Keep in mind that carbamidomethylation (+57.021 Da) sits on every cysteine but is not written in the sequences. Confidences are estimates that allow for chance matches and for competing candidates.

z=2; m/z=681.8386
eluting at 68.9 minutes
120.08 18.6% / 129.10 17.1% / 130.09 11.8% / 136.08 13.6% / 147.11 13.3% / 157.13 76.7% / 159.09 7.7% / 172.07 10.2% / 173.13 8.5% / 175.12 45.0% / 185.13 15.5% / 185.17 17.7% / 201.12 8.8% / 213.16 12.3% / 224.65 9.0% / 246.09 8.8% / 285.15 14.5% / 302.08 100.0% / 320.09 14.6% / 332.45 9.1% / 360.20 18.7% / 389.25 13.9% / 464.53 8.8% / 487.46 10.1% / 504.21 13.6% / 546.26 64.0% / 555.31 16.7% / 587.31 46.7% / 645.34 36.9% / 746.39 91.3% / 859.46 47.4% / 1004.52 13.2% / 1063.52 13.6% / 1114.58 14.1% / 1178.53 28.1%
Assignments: y(1) +R (175.12) | y(3) +GQ (360.20) | y(5) +GE (546.26) | y(6) +V (645.34) | y(7) +T (746.39) | y(8) +L (859.46) | y(10) +GM[Oxidation] (1063.52) | b(2) +AI (185.13) | b(5) +DGM[Oxidation] (504.21) | a(2) (157.13) | TV-CO internal (173.13) | TV internal (201.12) | DGM[Oxidation] internal (320.09)
Peptide: AIDGM[Oxidation]LTVGEGQR
Chance of being right: 99%
Other possibilities: n/a
Elemental formula: C55H95N17O21S; Calculated monoisotopic mass: 1361.6609 Da; Error: +1.3 ppm; Explained intensity: 52%; Bonds covered: 8 of 12; Species: Liquorilactobacillus hordei

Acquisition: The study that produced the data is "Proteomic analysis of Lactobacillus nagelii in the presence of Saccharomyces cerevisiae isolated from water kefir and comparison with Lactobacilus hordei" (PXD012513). Sample details: organism: Liquorilactobacillus hordei; strain: TMW 1.1822; material: whole culture cells; treatment: none (single culture); time: 10 hour; medium: water kefir medium. Peptides were generated by digestion with trypsin. These are HCD spectra acquired on Q Exactive HF.